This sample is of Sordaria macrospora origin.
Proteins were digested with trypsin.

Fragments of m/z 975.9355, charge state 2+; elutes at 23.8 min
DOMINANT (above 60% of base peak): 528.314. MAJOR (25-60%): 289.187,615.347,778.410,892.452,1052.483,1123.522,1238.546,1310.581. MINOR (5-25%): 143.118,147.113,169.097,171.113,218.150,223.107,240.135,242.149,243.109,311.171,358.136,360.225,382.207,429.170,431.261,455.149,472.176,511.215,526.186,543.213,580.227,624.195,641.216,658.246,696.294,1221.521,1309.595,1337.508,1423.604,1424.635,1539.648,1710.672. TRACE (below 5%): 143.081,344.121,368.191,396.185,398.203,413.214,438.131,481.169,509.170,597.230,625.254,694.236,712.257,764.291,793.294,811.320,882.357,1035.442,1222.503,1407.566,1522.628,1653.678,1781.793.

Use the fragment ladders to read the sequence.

For precursor m/z 975.9355 and charge 2+: neutral mass 1949.856 Da.

Here is the y series, read from the C-terminus and starting from water plus a proton (19.018):
y1 147.113: +128.095 = K
y2 218.150: +71.037 = A
y3 289.187: +71.037 = A
y4 360.225: +71.038 = A
y5 431.261: +71.036 = A
y6 528.314: +97.053 = P
y7 615.347: +87.033 = S
y8 778.410: +163.063 = Y
y9 892.452: +114.042 = N
y10 1052.483: +160.031 = C(+57.02)
y11 1123.522: +71.039 = A
y12 1238.546: +115.024 = D
y13 1309.595: +71.049 = A
Intact peptide (MH+) less the final y ion: 641.27 = a gap, not read here

The b ladder begins at 1.007 (a proton) and is read from the N-terminus:
b2 171.113: +170.106 = possibly A + V, or G + L/I (order not shown)
b3 242.149: +71.036 = A
b5 413.214: +171.065 = possibly G + N (order not shown)

Joining the ladders at b 413.214 and y 1309.595: 229.06 = possibly D + N (order not shown)

Together the steps give [gap 170.106]A[gap 171.065][gap 229.06]ADAC(cam)NYSPAAAAK, with each open stretch written as its mass.

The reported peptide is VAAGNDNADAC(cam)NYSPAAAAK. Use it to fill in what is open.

- VA: calculated 170.106, observed 170.106
- GN: calculated 171.064, observed 171.065
- DN: calculated 229.070, observed 229.06
The whole peptide comes to 1949.854 Da, against 1949.856 measured.

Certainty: secure
Ions assigned:
143.081 → internal AA
143.118 → a2
147.113 → y1
169.097 → internal PA
171.113 → b2
218.150 → y2
240.135 → internal PAA
242.149 → b3
243.109 → internal AGN
289.187 → y3
311.171 → internal PAAA
344.121 → internal NDN
358.136 → internal AGND
360.225 → y4
382.207 → internal PAAAA
396.185 → b5-NH3
413.214 → b5
431.261 → y5
511.215 → b6-NH3
528.314 → y6
615.347 → y7
625.254 → b7-NH3
696.294 → b8-NH3
778.410 → y8
811.320 → b9-NH3
882.357 → b10-NH3
892.452 → y9
1052.483 → y10
1123.522 → y11
1221.521 → y12-NH3
1238.546 → y12
1309.595 → y13